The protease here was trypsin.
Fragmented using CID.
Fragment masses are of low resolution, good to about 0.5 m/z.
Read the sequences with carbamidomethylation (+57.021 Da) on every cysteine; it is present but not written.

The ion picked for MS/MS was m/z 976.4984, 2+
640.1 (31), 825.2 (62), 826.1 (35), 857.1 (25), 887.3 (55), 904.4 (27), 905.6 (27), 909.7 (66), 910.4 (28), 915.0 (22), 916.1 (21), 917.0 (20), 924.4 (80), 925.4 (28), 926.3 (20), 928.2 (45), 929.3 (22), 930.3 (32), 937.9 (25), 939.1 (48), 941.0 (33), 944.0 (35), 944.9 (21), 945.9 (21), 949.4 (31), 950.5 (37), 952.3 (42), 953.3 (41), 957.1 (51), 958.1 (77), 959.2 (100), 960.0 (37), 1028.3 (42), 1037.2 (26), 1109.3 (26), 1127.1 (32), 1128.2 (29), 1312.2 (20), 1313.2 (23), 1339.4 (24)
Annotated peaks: 640.1 -> y(6); 825.2 -> y(8) +NA; 924.4 -> y(9) +V; 1037.2 -> y(10) +I; 915.0 -> b(8); 1028.3 -> b(9) +I; 1109.3 -> b(10)-H2O; 826.1 -> y(8) isotope; 925.4 -> y(9) isotope
Best hit: TEEELIEAIVNATTGAYK
Certainty: very likely
PTMs: none
Molecular formula: C85H138N20O32
Mass error: +1.9 ppm
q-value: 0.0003